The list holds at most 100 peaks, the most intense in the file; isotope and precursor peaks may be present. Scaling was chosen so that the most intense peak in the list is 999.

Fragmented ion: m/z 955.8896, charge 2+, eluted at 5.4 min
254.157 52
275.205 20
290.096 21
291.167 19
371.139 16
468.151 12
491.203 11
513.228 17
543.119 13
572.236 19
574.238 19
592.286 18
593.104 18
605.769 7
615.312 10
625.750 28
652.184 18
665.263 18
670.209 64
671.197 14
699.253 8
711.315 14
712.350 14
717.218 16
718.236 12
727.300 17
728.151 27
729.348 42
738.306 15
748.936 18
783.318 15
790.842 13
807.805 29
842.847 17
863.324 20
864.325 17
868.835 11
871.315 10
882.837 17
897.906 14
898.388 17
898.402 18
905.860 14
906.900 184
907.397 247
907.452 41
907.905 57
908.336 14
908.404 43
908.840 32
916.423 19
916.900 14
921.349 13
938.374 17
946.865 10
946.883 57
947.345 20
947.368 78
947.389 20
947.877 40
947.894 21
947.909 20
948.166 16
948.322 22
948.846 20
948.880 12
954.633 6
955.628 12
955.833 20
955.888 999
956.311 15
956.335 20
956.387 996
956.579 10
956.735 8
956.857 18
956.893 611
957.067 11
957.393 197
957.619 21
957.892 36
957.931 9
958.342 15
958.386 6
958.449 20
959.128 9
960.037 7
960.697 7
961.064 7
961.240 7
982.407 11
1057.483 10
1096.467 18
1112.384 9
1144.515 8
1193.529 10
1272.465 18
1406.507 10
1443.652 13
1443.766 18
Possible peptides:
1. KGS(ph)DSDPSQEAHSQTEK (confidence 75%)
2. KGSDS(ph)DPSQEAHSQTEK (confidence 25%)
Peak identities, assuming the first: b4 = 468.151 | PSQEA internal = 513.228 | b6-H3PO4 = 572.236 | y5 = 592.286 | b6-H2O = 652.184 | b6 = 670.209 | y6 = 729.348 | y16-H3PO4++ = 842.847 | y15++ = 863.324 | b16++ = 882.837 | precursor-H3PO4++ = 906.900 | precursor-H3PO4++ iso1 = 907.397 | precursor-H3PO4++ iso2 = 907.905 | precursor-H3PO4++ iso3 = 908.404 | precursor-H2O++ = 946.883 | precursor-NH3++ = 947.368 | precursor-H2O++ iso1 = 947.389 | precursor-NH3++ iso1 = 947.877 | precursor-H2O++ iso2 = 947.894 | precursor++ = 955.888 | precursor++ iso1 = 956.387 | y9 = 1057.483 | y10 = 1144.515 | b13 = 1406.507 | y13 = 1443.652

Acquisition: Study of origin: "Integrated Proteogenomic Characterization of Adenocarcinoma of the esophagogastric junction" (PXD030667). The sample was obtained from Homo sapiens. Enzymatic digestion was performed using trypsin. Source instrument: autoflex.